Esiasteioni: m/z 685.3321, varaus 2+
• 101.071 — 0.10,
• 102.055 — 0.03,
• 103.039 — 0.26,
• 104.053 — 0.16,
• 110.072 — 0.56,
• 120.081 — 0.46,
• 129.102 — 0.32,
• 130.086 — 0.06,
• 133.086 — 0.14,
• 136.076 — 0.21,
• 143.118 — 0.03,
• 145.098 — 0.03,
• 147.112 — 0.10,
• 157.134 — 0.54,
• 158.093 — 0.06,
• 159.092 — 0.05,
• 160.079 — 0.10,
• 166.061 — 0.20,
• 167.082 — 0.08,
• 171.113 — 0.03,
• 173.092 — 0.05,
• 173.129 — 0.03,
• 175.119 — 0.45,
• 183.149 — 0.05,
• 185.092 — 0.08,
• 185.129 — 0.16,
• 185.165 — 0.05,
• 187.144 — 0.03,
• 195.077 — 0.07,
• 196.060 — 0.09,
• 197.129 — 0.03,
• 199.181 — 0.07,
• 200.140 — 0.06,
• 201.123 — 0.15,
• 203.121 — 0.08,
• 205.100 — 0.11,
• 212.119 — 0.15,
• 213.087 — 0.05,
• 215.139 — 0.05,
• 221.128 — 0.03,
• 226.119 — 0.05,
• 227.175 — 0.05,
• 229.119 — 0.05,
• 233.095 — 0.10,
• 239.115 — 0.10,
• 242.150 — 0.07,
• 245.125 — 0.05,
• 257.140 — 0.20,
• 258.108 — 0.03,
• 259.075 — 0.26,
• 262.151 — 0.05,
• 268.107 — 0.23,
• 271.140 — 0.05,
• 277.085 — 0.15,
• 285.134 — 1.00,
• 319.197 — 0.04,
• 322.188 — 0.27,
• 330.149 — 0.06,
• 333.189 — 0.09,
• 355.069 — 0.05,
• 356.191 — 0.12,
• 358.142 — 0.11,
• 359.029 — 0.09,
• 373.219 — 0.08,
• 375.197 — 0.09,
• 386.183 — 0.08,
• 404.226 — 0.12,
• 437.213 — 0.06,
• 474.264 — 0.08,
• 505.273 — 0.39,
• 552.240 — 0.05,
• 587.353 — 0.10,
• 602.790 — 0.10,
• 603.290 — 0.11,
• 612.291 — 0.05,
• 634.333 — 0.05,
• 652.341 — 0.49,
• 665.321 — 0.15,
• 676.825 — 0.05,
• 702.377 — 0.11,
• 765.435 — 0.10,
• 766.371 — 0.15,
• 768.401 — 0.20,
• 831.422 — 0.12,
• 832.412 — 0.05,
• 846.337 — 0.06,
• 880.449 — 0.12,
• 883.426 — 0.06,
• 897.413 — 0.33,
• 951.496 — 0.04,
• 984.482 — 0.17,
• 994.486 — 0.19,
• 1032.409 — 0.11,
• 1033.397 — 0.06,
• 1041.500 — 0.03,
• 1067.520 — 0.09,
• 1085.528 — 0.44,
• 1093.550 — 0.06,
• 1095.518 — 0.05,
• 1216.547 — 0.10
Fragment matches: y1 (175.119), y3 (373.219), y4 (474.264), y6 (768.401), y7 (883.426), y8 (984.482), y9 (1085.528), b2 (285.134), b3 (386.183), y1-NH3 (158.093), y3-NH3 (356.191), y9-H2O (1067.520), y10-H2O^2+ (602.790), y10-NH3^2+ (603.290), a2 (257.140), parent-NH3^2+ (676.825), H immonium (110.072), F immonium (120.081)
Sequence: FHTTDFFTPTR (almost certain)
PTMs: none | Formula: C64H88N16O18 | Calculated mass: 1368.6463 Da | Precursor mass error: +2.5 ppm | Explained intensity: 32% | Cleavages seen: 7 of 10 | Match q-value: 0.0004 | Neutral mass: 1368.650 Da

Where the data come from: Protease used: trypsin. The mass spectrometer was Q Exactive.